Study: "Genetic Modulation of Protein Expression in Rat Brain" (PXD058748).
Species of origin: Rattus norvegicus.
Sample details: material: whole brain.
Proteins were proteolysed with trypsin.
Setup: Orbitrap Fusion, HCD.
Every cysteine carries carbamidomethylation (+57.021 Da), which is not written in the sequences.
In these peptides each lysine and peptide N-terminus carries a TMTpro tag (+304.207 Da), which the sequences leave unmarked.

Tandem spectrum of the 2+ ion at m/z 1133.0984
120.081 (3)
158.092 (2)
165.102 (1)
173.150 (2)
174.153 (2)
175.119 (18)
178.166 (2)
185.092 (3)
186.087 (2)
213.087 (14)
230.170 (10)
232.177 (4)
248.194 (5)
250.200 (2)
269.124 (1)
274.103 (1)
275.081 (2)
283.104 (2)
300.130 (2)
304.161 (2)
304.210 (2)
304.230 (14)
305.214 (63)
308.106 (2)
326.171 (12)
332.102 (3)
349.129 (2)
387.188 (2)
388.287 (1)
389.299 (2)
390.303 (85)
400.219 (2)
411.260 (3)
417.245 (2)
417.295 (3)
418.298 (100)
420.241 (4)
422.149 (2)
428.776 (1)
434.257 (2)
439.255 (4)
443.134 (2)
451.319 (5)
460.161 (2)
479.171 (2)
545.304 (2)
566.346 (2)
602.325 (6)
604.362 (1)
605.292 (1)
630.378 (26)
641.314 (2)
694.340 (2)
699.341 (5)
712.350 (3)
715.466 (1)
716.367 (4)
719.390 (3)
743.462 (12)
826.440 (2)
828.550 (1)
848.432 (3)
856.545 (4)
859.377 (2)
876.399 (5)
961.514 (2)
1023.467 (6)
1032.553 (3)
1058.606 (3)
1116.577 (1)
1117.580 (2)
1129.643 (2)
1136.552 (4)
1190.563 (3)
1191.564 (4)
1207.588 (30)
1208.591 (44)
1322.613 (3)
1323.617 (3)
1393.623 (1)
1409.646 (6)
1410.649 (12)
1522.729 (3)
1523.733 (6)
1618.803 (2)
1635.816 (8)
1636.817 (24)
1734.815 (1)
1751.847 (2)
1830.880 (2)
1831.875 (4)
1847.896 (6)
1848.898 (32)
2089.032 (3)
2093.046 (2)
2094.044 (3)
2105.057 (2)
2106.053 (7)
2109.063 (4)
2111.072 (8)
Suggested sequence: LPDLISDALFCNGQIER
Posterior probability: 99%
Modified residues: only the fixed ones; Monoisotopic mass: 2264.1796 Da; Share of listed intensity explained: 72%; Cleavages seen: 15 of 16; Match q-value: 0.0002; Neutral mass: 2264.182 Da; Residues whose order the peaks leave open: P2-D3
Annotated peaks: 418.30: b1, 390.30: a1, 305.21: whole tag, 1208.59: y10 M+1, 1207.59: y10, 630.38: b3, 175.12: y1, 213.09: PD internal, 326.17: PDL internal, 743.46: b4, 1635.82: y14, 602.33: y5, 1847.90: y16, 1409.65: y12, 1023.47: y8, 876.40: y7, 699.34: y6-NH3, 1831.88: y16-NH3 M+1, 1136.55: y9, 856.55: b5, 716.37: y6, 1191.56: y10-NH3 M+1, 439.26: PDLI internal, 1323.62: y11 M+1, 1058.61: b7, 185.09: PD-CO internal, 120.08: Imm-F, 1522.73: y13, 1190.56: y10-NH3, 332.10: CNG internal, 1322.61: y11, 304.16: y2, 308.11: FC internal, 1830.88: y16-NH3, 417.25: y3, 158.09: y1-NH3, 545.30: y4, 641.31: PDLISD internal, 1129.64: b8, 300.13: NGQ internal, 275.08: CN internal, 186.09: GQ internal, 422.15: FCN internal, 387.19: ISDA internal, 859.38: y7-NH3, 460.16: CNGQ internal, 400.22: y3-NH3, 479.17: FCNG internal, 715.47: a4, 828.55: a5, 274.10: SDA internal